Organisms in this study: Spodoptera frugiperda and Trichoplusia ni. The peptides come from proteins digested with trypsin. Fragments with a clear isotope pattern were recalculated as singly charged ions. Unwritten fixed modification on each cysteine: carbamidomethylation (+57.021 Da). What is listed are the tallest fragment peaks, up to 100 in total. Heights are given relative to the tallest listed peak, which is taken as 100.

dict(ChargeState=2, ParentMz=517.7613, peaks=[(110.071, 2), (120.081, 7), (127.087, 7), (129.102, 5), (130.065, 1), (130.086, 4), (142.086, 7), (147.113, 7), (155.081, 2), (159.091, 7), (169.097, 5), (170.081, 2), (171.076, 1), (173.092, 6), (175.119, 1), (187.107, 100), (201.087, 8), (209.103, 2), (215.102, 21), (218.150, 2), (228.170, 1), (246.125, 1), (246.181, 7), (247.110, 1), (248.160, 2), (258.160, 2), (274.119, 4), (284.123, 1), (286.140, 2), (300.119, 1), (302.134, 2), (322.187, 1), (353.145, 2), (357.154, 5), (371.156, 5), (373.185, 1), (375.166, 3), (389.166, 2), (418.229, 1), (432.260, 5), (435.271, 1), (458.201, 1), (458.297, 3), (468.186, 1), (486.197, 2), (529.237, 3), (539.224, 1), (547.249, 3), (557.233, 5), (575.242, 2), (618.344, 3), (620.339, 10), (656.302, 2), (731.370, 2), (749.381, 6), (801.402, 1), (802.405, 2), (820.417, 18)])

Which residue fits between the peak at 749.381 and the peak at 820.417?
The spacing of 71.036 matches alanine (A), whose residue mass is 71.037.

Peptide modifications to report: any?
No reportable modification.

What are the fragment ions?
a2 187.107; b2 215.102; y7 820.417; y5 620.339; int(AE) 201.087; y1 147.113; immonium W 159.091; y2 246.181; int(AE-CO) 173.092; y6 749.381; y1-H2O 129.102; y3 432.260; int(TSW-H2O) 357.154; int(SW) 274.119; y1-NH3 130.086; int(TSW) 375.166; y6-H2O 731.370; int(AET) 302.134; b3 286.140; int(AETS) 389.166; y7-H2O 802.405; y2-H2O 228.170; int(SWV) 373.185; int(AET-H2O) 284.123; int(SW-CO) 246.125

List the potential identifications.
1. DVAETSWVK 99%

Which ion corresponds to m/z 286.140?
The peak at m/z 286.140 is b3: the first 3 residues (DVA), charge 1+.